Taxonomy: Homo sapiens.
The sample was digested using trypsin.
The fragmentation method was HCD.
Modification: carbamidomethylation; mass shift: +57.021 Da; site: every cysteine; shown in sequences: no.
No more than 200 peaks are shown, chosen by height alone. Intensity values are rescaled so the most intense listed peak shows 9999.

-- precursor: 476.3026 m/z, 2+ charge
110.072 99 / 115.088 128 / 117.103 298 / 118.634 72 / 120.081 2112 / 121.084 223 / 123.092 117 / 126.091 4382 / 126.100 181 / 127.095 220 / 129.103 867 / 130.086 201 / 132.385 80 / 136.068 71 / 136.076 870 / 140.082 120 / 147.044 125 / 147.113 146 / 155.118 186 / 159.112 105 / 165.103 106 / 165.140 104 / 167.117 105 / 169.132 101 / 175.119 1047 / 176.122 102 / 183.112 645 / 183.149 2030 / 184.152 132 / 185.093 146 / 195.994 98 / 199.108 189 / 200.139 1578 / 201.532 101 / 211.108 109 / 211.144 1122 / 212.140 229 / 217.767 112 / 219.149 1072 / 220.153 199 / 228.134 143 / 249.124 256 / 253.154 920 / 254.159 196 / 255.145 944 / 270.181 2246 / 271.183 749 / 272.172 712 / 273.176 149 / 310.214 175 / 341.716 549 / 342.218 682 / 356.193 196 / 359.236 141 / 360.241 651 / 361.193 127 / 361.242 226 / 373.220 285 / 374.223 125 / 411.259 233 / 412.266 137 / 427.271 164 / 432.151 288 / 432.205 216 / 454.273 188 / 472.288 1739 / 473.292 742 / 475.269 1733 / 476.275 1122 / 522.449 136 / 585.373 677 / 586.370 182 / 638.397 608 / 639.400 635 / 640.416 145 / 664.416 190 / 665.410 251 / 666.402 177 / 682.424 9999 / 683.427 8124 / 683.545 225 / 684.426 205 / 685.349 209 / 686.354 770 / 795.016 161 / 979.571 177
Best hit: [Acetyl]-VKPIVTPR [99%]
Modifications: acetylation on the N-terminus
Observed mass: 950.591 Da
Order not fixed by the main ion series: V1-K2
Interpreted peaks: y6 at 682.424; y6+i at 683.427; b2 at 270.181; int. PI-CO at 183.149; y4 at 472.288; int. PI at 211.144; y1 at 175.119; y2-NH3 at 255.145; b2-NH3 at 253.154; b2+i at 271.183; y4+i at 473.292; y2 at 272.172; y5 at 585.373; y6(2+) at 341.716; y3 at 373.220; int. PIVT at 411.259; y6+2i at 684.426; y3-NH3 at 356.193; y2-H2O at 254.159; y6-H2O at 664.416; int. TP at 199.108; y4-H2O at 454.273; int. PIV at 310.214; y2+i at 273.176; y4-NH3(2+) at 228.134; int. PIVT+i at 412.266; int. PI-CO+i at 184.152; y3+i at 374.223; y1+i at 176.122